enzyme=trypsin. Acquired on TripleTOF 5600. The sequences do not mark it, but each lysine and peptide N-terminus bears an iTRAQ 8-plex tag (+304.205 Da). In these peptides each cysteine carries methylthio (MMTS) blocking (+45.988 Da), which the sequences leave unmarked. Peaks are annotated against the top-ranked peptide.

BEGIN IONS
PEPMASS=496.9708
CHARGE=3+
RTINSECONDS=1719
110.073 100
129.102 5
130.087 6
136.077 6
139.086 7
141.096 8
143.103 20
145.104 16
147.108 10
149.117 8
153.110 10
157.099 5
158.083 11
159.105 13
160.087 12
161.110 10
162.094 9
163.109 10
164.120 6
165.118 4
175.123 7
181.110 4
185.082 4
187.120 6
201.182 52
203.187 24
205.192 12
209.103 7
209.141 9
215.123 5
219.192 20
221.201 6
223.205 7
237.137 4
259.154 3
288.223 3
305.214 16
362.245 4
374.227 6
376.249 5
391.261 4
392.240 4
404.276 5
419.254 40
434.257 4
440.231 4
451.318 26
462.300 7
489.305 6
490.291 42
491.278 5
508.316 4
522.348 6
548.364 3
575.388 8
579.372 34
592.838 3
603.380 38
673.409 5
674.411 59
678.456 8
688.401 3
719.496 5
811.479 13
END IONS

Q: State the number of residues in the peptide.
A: 9 residues.

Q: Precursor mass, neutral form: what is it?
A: Neutral mass = 3 × (m/z − 1.00728) = 1487.891 Da.

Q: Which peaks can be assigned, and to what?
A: y1+ +K 451.318, y2+ +A 522.348, y3+ +G 579.372, y4+ +V 678.456, b1+ +N 419.254, b2+ +A 490.291, b3+ +L 603.380, b4+ +A 674.411, b5+ +H 811.479, a1+ 391.261, a2+ 462.300, a3+ 575.388, internal-AH-CO 181.110, internal-AH 209.103, imm. H 110.073

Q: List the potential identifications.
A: NALAHVGAK
Probability: 0.99

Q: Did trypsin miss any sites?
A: None were missed.

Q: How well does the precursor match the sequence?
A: The m/z should be 496.9751 in theory, so the error is -8.6 ppm.